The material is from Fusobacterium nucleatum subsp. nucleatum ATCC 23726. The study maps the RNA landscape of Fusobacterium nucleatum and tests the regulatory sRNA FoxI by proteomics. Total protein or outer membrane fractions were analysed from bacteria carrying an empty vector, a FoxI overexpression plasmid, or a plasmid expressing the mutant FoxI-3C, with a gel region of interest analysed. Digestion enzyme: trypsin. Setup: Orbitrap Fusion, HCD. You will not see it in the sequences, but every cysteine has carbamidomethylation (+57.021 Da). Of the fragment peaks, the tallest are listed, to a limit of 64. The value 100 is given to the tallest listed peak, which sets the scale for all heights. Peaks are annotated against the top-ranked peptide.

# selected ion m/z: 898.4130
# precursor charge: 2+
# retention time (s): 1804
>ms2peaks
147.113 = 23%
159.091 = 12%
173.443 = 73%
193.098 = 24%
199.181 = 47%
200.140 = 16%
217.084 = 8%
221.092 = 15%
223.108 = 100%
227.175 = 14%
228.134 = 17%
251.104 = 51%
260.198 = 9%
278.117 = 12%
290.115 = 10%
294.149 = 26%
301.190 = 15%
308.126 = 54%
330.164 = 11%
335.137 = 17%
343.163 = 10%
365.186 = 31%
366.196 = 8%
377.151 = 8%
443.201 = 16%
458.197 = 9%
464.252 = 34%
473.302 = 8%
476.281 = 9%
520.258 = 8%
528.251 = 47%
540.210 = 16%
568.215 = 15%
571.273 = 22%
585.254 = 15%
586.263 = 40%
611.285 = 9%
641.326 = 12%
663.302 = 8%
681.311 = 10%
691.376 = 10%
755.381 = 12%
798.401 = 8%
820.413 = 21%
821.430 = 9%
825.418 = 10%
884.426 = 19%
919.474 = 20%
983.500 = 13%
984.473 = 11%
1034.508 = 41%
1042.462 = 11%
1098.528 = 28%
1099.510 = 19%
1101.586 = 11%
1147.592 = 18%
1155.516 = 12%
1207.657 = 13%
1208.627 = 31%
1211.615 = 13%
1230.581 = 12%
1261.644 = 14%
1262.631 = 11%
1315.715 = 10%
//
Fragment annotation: 223.11 -> a2, 308.13 -> b3, 251.10 -> b2, 528.25 -> y4, 464.25 -> y4-CH4SO, 365.19 -> y3, 1098.53 -> y9, 294.15 -> y2, 147.11 -> y1, 884.43 -> y7, 335.14 -> int GYN, 568.22 -> b5-NH3, 301.19 -> y3-CH4SO, 1261.64 -> y11-CH4SO, 1211.62 -> y10, 983.50 -> y8, 1155.52 -> b10, 641.33 -> y5, 755.38 -> y6, 290.12 -> b3-H2O, 343.16 -> int NLD
Assignment: SYGYNLDVENIYAM[Oxidation]K - 99%
Formula: C80H118N18O27S
Backbone bonds with an ion: 12 of 14
From protein: phosphoserine phosphatase (HMPREF0397_1812, D5RF54)
Residues: 253-267
Precursor neutral mass: 1794.811 Da
Residues the ladder does not order: S1-Y2, Y4-N5